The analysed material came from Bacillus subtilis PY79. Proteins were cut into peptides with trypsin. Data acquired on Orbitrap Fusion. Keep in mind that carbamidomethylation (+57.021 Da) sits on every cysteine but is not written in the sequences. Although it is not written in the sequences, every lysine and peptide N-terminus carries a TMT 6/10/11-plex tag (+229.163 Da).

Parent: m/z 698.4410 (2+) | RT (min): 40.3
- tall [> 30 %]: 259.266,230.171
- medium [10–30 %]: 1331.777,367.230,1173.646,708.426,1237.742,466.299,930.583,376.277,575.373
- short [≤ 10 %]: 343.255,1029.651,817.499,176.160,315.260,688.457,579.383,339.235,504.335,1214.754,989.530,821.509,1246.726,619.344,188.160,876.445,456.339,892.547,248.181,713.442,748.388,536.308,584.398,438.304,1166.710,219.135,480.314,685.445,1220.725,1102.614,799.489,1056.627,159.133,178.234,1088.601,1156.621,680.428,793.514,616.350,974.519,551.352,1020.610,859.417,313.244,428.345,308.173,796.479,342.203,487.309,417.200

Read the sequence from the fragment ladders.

Taking the precursor at m/z 698.4410 with its charge of 2+, we get a neutral mass of 1394.867 Da.

Beginning at water plus a proton (19.018), read the y ions from the C-terminus:
y1 376.277: +357.259 = K(+229.16)
y2 504.335: +128.058 = Q
y3 575.373: +71.038 = A
y4 688.457: +113.084 = L/I
y5 817.499: +129.042 = E
y6 930.583: +113.084 = L/I
y7 1029.651: +99.068 = V
Remaining mass between the last y ion and MH+: 366.22 = H with the terminal +229.16

Stepping through the b ions from the N-terminus, beginning from a proton (1.007):
b1 367.230: +366.223 = H with the terminal +229.16
b2 466.299: +99.069 = V
b3 579.383: +113.084 = L/I
b4 708.426: +129.043 = E
b5 821.509: +113.083 = L/I
b6 892.547: +71.038 = A
b7 1020.610: +128.063 = Q
Final b -> MH+ less water: 357.25 = K(+229.16)

Matched peptide: HVIEIAQK. Calculated mass: 1394.865 Da. Telling L from I takes more than these masses.

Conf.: very strong
Fragment annotation: 230.171 (intact tag), 339.235 (a1), 342.203 (int. VIE), 367.230 (b1), 376.277 (y1), 438.304 (a2), 466.299 (b2), 487.309 (y2-NH3), 504.335 (y2), 575.373 (y3), 579.383 (b3), 680.428 (a4), 688.457 (y4), 708.426 (b4), 793.514 (a5), 799.489 (y5-H2O), 817.499 (y5), 821.509 (b5), 892.547 (b6), 930.583 (y6), 1020.610 (b7), 1029.651 (y7)